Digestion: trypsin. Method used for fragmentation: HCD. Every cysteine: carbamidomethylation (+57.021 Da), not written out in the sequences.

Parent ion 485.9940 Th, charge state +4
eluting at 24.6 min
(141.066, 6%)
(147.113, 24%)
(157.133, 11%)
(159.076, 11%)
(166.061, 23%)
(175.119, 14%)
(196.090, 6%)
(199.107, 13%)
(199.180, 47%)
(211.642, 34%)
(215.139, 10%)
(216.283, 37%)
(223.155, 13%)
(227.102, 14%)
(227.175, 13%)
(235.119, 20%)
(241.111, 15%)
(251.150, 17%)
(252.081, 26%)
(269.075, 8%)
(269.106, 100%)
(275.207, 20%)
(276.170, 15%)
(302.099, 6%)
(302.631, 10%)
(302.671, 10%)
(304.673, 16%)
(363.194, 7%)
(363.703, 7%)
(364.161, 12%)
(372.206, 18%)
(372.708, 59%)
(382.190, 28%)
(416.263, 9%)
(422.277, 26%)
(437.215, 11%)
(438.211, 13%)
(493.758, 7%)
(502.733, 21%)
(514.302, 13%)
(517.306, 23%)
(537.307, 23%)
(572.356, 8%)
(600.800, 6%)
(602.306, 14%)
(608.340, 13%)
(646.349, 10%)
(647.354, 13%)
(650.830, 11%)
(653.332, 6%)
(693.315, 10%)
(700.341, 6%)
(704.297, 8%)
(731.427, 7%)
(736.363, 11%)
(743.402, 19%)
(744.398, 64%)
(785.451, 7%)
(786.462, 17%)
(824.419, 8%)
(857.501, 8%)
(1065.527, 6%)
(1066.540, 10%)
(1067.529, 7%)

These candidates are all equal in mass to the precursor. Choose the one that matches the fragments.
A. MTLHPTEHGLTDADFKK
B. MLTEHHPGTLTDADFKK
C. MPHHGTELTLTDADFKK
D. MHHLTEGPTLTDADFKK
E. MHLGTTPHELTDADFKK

Final answer: E, MHLGTTPHELTDADFKK. Matching b and y ions: 9 for A, 9 for B, 9 for C, 10 for D and 15 for E.

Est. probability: 99%
Fragment assignments:
147.11 → y1
211.64 → y3(2+)
241.11 → a2
269.11 → b2
275.21 → y2
302.10 → internal DAD
304.67 → y5(2+)
364.16 → internal PHE
382.19 → b3
422.28 → y3
437.22 → internal TTPH
438.21 → b8(2+)
502.73 → b9(2+)
537.31 → y4
600.80 → b11-H2O(2+)
602.31 → y10(2+)
608.34 → y5
650.83 → y11(2+)
693.32 → internal PHELTD
824.42 → y7
1066.54 → y9
Further peaks fit a co-eluting peptide: LIPETGLAR (2+), giving y1 175.12, b2 227.18, y4 416.26, y5 517.31, y6 646.35, y7 743.40